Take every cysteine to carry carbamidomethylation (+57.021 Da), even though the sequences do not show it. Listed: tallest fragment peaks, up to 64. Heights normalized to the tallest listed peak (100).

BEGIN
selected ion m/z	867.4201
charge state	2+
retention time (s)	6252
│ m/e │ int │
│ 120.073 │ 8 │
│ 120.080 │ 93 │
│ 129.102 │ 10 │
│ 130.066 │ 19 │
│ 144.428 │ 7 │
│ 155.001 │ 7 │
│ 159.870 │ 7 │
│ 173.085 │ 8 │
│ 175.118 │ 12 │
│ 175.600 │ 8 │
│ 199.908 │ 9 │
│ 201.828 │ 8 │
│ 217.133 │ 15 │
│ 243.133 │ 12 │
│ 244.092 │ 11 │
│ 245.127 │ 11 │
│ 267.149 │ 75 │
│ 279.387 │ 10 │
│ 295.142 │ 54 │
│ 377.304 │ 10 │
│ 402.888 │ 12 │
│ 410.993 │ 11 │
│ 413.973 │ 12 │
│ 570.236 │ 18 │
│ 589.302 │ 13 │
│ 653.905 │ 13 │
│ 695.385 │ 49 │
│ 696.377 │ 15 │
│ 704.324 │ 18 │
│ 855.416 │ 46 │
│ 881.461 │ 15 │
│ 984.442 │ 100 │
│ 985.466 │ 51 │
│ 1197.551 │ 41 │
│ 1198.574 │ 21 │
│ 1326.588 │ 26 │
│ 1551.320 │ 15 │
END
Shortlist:
- FFLENVECPFYLR (0.99)
PTMs: only the fixed ones
Calculated mass: 1732.8283 Da
Precursor mass error: -1.5 ppm
Cleavages seen: 7 of 12
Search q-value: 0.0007
From protein: Nucleoporin NUP120 (NUP120, P35729)
Position in protein: 739-751
Species: Saccharomyces cerevisiae
Precursor neutral mass: 1732.826 Da
Assignments: 120.080 = immonium F, 175.118 = y1+, 217.133 = int(PF-CO), 243.133 = int(LE), 244.092 = int(EN), 245.127 = int(PF), 267.149 = a2+, 295.142 = b2+, 695.385 = y5+, 855.416 = y6+, 984.442 = y7+, 1197.551 = y9+, 1326.588 = y10+

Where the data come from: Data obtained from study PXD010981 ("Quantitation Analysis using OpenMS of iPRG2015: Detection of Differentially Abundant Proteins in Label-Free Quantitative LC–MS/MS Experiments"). Taxon: Saccharomyces cerevisiae. Sample conditions: strain: S288c (ATCC 204508); material: tryptic digest of whole cells with spiked-in protein digests; spike-in mixture: sample 1. Protease: trypsin. MS2 spectra: HCD, acquired on Q Exactive.